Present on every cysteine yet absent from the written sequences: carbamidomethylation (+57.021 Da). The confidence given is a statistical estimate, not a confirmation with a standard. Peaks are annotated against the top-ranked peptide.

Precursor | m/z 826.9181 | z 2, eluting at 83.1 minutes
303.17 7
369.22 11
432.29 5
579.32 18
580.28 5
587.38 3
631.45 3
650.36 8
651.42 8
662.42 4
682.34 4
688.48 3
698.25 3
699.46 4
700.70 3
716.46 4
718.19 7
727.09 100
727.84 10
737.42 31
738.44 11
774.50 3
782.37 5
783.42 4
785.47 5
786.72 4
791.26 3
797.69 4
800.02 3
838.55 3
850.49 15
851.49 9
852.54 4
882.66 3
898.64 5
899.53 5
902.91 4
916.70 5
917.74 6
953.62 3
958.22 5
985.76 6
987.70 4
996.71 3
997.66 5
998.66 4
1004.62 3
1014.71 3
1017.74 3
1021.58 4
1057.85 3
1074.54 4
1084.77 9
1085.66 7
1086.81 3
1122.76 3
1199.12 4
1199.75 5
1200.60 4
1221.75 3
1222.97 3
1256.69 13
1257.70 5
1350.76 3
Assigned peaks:
m/z 303.17: y2
m/z 432.29: y3
m/z 579.32: y4
m/z 650.36: y5
m/z 737.42: y6
m/z 850.49: y7
m/z 997.66: y8
m/z 1084.77: y9
m/z 1199.75: y10
m/z 1256.69: y11
m/z 727.09: y13²⁺
m/z 1074.54: b11
m/z 1221.75: b12
m/z 1350.76: b13
m/z 785.47: b8-H2O
m/z 369.22: a4
m/z 580.28: y4 13C
m/z 738.44: y6 13C
m/z 851.49: y7 13C
m/z 998.66: y8 13C
m/z 1085.66: y9 13C
m/z 1200.60: y10 13C
m/z 1257.70: y11 13C
Rank 1: SLPVGDSFLSAFEQR
Posterior probability: 99%
Mods: none | Molecular formula: C74H113N19O24 | Monoisotopic mass: 1651.8206 Da | Mass error: +0.6 ppm | Matched intensity: 64% | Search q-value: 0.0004 | Residues the ladder does not order: S1-L2, P3-V4, Q14-R15

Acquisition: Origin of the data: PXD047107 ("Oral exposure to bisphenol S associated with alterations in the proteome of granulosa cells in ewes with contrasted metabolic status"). The sample was sourced from Ovis aries. Sample conditions: strain: Ile-de-France; material: granulosa cells from preovulatory follicles; fraction: gel band 4. Proteolysis: trypsin. The measurements were made on LTQ Orbitrap Velos. MS2 resolution: low (0.5 m/z tolerance).